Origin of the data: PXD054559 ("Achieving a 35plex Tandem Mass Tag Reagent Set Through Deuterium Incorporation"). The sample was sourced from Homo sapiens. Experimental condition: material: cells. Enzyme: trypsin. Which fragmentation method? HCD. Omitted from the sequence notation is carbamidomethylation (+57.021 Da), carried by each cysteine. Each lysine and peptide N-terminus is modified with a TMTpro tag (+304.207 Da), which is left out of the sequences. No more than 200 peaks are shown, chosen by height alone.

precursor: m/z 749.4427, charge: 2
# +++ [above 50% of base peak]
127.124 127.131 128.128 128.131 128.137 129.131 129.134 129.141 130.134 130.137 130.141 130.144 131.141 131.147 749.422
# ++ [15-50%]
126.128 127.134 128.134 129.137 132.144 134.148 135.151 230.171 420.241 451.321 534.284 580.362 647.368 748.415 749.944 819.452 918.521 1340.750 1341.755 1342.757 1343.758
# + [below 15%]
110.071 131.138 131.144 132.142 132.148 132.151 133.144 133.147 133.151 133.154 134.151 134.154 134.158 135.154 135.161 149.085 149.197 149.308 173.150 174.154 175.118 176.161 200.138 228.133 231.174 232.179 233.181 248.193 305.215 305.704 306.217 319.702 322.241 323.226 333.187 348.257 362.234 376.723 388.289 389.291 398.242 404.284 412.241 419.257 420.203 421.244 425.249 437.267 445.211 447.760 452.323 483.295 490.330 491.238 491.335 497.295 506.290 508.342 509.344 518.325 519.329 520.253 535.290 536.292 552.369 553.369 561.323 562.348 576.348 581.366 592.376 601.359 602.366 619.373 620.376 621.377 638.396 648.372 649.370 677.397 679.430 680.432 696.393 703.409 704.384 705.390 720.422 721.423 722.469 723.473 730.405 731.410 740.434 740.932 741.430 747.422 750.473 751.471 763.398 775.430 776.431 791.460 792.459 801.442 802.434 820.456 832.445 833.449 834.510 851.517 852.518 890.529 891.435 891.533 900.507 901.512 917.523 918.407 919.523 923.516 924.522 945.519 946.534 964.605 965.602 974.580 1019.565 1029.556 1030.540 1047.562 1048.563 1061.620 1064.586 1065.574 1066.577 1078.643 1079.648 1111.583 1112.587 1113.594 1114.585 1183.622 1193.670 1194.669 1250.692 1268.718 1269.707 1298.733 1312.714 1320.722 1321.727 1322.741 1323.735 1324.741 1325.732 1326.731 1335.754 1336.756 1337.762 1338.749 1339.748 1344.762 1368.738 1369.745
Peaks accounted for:
y1 +K 451.321
y2 +E 580.362
y3 +V 679.430
y5 +TA 851.517
y6 +L 964.605
y7 +N 1078.643
b1 +D 420.241
b2 +N 534.284
b3 +L 647.368
b5 +TA 819.452
b6 +V 918.521
b7 +E 1047.562
y2-H2O 562.348
y7-NH3 1061.620
b4-H2O 730.405
b5-H2O 801.442
b5-NH3 802.434
b6-H2O 900.507
b7-H2O 1029.556
b7-NH3 1030.540
a2 506.290
a3 619.373
a5 791.460
a6 890.529
a7 1019.565
precursor-H2O 2+ 740.434
precursor-NH3 2+ 740.932
whole tag 305.215
tag reporter 126.128
tag reporter 127.124
tag reporter 127.131
tag reporter 127.134
tag reporter 128.128
tag reporter 128.131
tag reporter 128.134
tag reporter 128.137
tag reporter 129.131
tag reporter 129.134
tag reporter 129.137
tag reporter 129.141
tag reporter 130.134
tag reporter 130.137
tag reporter 130.141
tag reporter 130.144
tag reporter 131.138
tag reporter 131.141
tag reporter 131.144
tag reporter 131.147
tag reporter 132.142
tag reporter 132.144
tag reporter 132.148
tag reporter 132.151
tag reporter 133.144
tag reporter 133.147
tag reporter 133.151
tag reporter 133.154
tag reporter 134.148
tag reporter 134.151
tag reporter 134.154
tag reporter 134.158
tag reporter 135.151
tag reporter 135.154
tag reporter 135.161
whole tag 13C 306.217
b1 13C 421.244
y1 13C 452.323
b2 13C 535.290
b2 13C2 536.292
y2 13C 581.366
b3 13C 648.372
b3 13C2 649.370
y3 13C 680.432
precursor-NH3 2+ 13C 741.430
a5 13C 792.459
b5 13C 820.456
y5 13C 852.518
a6 13C 891.533
b6-H2O 13C 901.512
b6 13C 919.523
y6 13C 965.602
b7 13C 1048.563
y7 13C 1079.648
Suggested sequence: DNLTAVEK
Confidence in the match: 99%
PTMs: only the fixed ones | Calculated mass: 1496.8696 Da | Share of listed intensity explained: 74% | Backbone bonds with an ion: 6 of 7 | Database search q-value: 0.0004 | Species: Homo sapiens | Precursor neutral mass: 1496.871 Da | Residues the ladder does not order: T4-A5